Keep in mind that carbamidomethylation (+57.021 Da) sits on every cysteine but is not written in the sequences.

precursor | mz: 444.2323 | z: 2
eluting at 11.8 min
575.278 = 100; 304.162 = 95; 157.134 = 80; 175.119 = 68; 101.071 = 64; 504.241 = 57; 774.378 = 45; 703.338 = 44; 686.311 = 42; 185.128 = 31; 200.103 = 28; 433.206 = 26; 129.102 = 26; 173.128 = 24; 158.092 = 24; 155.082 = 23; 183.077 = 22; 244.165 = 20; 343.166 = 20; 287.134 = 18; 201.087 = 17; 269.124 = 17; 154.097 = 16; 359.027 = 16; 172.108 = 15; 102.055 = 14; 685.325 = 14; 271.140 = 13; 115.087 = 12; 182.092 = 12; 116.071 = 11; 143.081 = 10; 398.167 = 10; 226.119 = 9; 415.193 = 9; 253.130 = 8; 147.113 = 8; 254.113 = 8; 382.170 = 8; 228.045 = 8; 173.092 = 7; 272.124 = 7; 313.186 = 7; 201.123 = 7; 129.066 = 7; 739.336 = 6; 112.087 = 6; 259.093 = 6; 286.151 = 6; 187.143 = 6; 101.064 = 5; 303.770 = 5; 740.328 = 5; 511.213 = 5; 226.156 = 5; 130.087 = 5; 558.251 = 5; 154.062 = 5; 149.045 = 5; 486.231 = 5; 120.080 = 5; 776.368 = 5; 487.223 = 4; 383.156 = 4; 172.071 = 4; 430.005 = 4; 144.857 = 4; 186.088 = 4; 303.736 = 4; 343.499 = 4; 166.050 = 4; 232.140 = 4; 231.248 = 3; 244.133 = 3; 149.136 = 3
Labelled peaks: 575.278 -> y5; 304.162 -> y2; 157.134 -> a2; 175.119 -> y1; 101.071 -> Imm-Q; 504.241 -> y4; 774.378 -> y7; 703.338 -> y6; 686.311 -> y6-NH3; 185.128 -> b2; 200.103 -> AQ internal; 433.206 -> y3; 158.092 -> y1-NH3; 183.077 -> AE-H2O internal; 343.166 -> y6-H2O(2+); 287.134 -> y2-NH3; 201.087 -> AE internal; 172.108 -> AQ-CO internal; 102.055 -> Imm-E; 685.325 -> y6-H2O; 271.140 -> AQA internal; 115.087 -> AA-CO internal; 143.081 -> AA internal; 415.193 -> y3-H2O; 254.113 -> AAE-H2O internal; 173.092 -> AE-CO internal; 272.124 -> AAE internal; 313.186 -> b3; 112.087 -> Imm-R-NH3; 259.093 -> EE internal; 286.151 -> y2-H2O; 558.251 -> y5-NH3; 486.231 -> y4-H2O
Peptide call: LAQAAEER, probability 99%
Mods: none; Molecular formula: C36H62N12O14; Mass error: -0.9 ppm; Share of listed intensity explained: 73%; Bond coverage: 7 of 7; Taxon: Drosophila melanogaster; Order not fixed by the main ion series: none

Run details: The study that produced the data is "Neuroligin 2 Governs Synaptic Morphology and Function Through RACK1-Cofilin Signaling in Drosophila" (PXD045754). The sample was prepared from Drosophila melanogaster. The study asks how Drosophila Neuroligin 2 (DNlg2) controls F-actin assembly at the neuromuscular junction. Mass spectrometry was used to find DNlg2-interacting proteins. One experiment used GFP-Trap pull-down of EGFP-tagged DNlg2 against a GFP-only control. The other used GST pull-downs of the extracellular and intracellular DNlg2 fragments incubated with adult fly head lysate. Conditions of this sample: extract: affinity pull-down. Proteins were cut into peptides with trypsin. Which instrument and fragmentation? Q Exactive and HCD.